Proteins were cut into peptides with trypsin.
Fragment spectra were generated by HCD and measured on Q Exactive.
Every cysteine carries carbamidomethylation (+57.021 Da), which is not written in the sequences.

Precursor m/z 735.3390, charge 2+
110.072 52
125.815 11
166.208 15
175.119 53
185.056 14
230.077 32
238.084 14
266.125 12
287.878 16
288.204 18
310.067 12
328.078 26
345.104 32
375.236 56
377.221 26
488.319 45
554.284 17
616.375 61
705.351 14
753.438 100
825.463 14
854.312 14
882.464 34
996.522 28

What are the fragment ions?
175.119: y1 +R; 288.204: y2 +L; 375.236: y3 +S; 488.319: y4 +L; 616.375: y5 +Q; 753.438: y6 +H; 377.221: y6(2+); 882.464: y7 +E; 996.522: y8 +N; 230.077: b2 +DN; 345.104: b3 +D; 554.284: y9-H2O(2+); 328.078: b3-NH3; 266.125: internal HQ; 110.072: Imm-H

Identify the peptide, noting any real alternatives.
DNDENEHQLSLR
Estimated confidence: almost certain
Lower-ranked matches: n/a

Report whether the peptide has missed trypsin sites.
There are none.

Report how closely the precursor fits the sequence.
Calculation gives m/z 735.3344, hence an error of +6.3 ppm.

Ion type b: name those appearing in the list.
b2 and b3.

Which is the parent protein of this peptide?
Nucleophosmin (NPM1, P06748), residues 34 to 45.